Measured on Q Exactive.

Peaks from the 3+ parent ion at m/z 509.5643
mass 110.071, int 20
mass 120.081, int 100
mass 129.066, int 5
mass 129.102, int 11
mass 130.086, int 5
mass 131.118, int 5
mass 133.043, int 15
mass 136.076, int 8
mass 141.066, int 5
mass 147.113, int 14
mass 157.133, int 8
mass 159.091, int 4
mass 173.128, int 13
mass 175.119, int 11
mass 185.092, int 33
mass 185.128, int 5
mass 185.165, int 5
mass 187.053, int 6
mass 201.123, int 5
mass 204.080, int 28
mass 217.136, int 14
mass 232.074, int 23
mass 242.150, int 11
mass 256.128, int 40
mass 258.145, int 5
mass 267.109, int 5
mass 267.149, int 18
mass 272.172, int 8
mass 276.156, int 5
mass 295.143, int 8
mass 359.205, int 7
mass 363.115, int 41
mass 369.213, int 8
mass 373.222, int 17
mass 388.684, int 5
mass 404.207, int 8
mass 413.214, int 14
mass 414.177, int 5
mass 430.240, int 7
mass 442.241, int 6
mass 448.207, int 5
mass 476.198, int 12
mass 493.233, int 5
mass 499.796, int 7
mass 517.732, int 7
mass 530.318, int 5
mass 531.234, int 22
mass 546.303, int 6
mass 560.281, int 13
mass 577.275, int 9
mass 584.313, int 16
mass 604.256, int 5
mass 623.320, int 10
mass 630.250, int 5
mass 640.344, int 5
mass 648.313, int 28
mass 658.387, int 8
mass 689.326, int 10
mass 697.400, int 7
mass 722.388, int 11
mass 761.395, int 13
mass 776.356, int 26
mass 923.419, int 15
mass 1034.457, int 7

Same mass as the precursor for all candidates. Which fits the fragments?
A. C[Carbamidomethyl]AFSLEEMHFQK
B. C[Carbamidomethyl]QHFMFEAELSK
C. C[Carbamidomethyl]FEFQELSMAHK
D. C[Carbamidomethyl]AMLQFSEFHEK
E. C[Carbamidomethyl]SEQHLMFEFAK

The peptide is C[Carbamidomethyl]AMLQFSEFHEK (D).

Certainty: 0.99
Annotation:
147.11 → y1
276.16 → y2
413.21 → y3
560.28 → y4
689.33 → y5
776.36 → y6
388.68 → y6 2+
923.42 → y7
648.31 → y10 2+
232.07 → b2
363.12 → b3
476.20 → b4
604.26 → b5
129.10 → y1-H2O
130.09 → y1-NH3
258.15 → y2-H2O
1034.46 → y8-NH3
517.73 → y8-NH3 2+
133.04 → a1
204.08 → a2
448.21 → a4
242.15 → internal-LQ
267.11 → internal-HE
414.18 → internal-EFH
110.07 → imm H
120.08 → imm F